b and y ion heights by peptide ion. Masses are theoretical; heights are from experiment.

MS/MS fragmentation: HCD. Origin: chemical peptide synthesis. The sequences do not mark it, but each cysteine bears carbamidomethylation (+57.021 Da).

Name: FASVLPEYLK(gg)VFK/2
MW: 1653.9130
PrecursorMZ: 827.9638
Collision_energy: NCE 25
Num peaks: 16
147.113 1 y1
219.113 4 b2
294.181 2 y2
306.145 4 b3
393.250 2 y3
405.213 9 b4
518.297 13 b5
569.319 11 y8++
625.861 6 y9++
635.388 2 y4
718.911 5 y11++
911.535 3 y6
1040.578 2 y7
1137.630 100 y8
1250.714 17 y9
1436.815 3 y11

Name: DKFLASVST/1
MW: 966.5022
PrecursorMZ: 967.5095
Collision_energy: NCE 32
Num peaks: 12
207.098 12 y2
244.129 52 b2
306.166 3 y3
391.198 85 b3
464.235 5 y5
504.282 79 b4
575.319 100 b5
662.351 56 b6
724.388 5 y7
761.419 65 b7
848.451 25 b8
852.483 5 y8

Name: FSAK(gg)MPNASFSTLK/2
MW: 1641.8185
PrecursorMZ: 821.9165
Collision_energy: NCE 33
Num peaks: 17
147.113 5 y1
235.108 5 b2
260.197 3 y2
361.245 3 y3
434.232 2 y8++
448.277 7 y4
548.283 10 b4
595.345 4 y5
669.348 2 y11++
679.323 8 b5
682.377 9 y6
753.414 5 y7
867.457 5 y8
964.510 100 y9
1095.550 38 y10
1337.688 4 y11
1408.725 2 y12

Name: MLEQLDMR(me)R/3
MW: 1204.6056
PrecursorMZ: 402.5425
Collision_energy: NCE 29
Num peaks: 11
175.119 19 y1
238.642 53 y3++
245.132 6 b2
296.155 3 y4++
352.697 8 y5++
416.727 31 y6++
476.276 9 y3
481.248 97 y7++
537.790 100 y8++
591.303 4 y4
704.387 2 y5

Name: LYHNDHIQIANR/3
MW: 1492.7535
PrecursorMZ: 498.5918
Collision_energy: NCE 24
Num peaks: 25
175.119 2 y1
277.155 7 b2
289.162 2 y2
301.174 2 y5++
357.716 8 y6++
360.199 9 y3
390.675 14 b6++
414.214 7 b3
426.246 5 y7++
447.217 11 b7++
473.283 19 y4
483.759 3 y8++
511.246 16 b8++
540.781 24 y9++
567.788 3 b9++
601.342 30 y5
603.307 1 b10++
609.310 100 y10++
643.283 2 b5
690.842 22 y11++
714.426 5 y6
780.342 15 b6
851.485 2 y7
893.426 2 b7
966.512 1 y8

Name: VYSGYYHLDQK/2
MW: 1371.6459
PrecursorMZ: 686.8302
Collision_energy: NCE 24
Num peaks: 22
147.113 7 y1
263.139 42 b2
275.171 35 y2
350.171 9 b3
390.198 11 y3
407.193 4 b4
503.282 11 y4
512.248 7 y8++
555.764 75 y9++
570.256 5 b5
637.296 56 y10++
640.341 18 y5
733.319 2 b6
803.405 24 y6
870.378 7 b7
966.468 9 y7
983.462 7 b8
1023.489 24 y8
1098.489 44 b9
1110.521 100 y9
1226.548 7 b10
1273.585 7 y10

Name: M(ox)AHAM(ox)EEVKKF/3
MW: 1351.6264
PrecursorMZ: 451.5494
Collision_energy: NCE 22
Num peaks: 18
166.086 25 y1
219.080 25 b2
261.176 31 y4++
287.609 12 b5++
294.181 19 y2
325.697 19 y5++
352.131 12 b6++
356.139 12 b3
416.652 19 b7++
422.276 19 y3
463.736 6 y7++
499.255 31 y8++
521.345 25 y4
567.784 100 y9++
594.281 38 b10++
650.387 6 y5
703.254 12 b6
832.296 12 b7

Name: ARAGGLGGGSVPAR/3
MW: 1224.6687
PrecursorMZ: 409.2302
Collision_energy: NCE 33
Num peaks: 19
172.108 14 y3++
175.119 27 y1
221.642 1 y4++
228.146 3 b2
246.156 6 y2
292.169 2 b7++
343.209 100 y3
356.204 1 b4
413.226 23 b5
442.277 15 y4
526.310 14 b6
529.309 14 y5
583.331 14 b7
586.331 12 y6
640.353 7 b8
643.352 8 y7
697.374 10 b9
700.374 9 y8
784.406 11 b10

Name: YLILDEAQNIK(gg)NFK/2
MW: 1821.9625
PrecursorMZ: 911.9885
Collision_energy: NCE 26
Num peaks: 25
147.113 10 y1
277.155 100 b2
294.181 15 y2
390.239 61 b3
408.224 33 y3
503.323 6 b4
618.350 13 b5
650.362 39 y4
660.831 5 y10++
717.373 29 y11++
747.392 13 b6
763.446 14 y5
765.402 8 b12++
773.915 34 y12++
818.429 8 b7
877.489 30 y6
946.488 8 b8
1005.548 30 y7
1060.531 10 b9
1076.585 34 y8
1173.615 10 b10
1205.627 20 y9
1320.654 61 y10
1415.753 7 b11
1433.738 36 y11

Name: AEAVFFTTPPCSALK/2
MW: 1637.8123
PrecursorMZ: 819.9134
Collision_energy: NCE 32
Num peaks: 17
147.113 3 y1
201.087 34 b2
260.197 1 y2
272.124 66 b3
371.193 13 b4
386.705 1 y7++
418.266 3 y4
518.261 5 b5
578.297 2 y5
665.329 1 b6
675.349 10 y6
772.402 100 y7
873.450 21 y8
974.498 28 y9
1121.566 29 y10
1268.634 29 y11
1367.703 2 y12

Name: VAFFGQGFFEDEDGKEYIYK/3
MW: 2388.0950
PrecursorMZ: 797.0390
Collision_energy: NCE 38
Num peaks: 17
147.113 54 y1
171.113 100 b2
310.176 98 y2
318.181 30 b3
423.260 16 y3
586.324 29 y4
630.293 5 y10++
715.366 21 y5
768.349 10 y12++
870.394 9 y14++
900.483 31 y7
1015.509 12 y8
1144.552 14 y9
1145.521 4 y19++
1259.579 16 y10
1388.622 9 y11
1535.690 11 y12

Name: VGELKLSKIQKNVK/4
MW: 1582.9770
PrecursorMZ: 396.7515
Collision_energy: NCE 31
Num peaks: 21
147.113 68 y1
157.097 9 b2
246.181 7 y2
286.140 4 b3
353.229 2 y9+++
360.224 7 y3
365.235 10 y6++
395.927 5 y10+++
429.282 4 y7++
433.622 18 y11+++
472.798 21 y8++
488.319 8 y4
495.643 100 y13+++
529.340 42 y9++
593.388 25 y10++
616.378 14 y5
649.930 15 y11++
669.909 6 b12++
729.462 11 y6
944.589 5 y8
1057.673 3 y9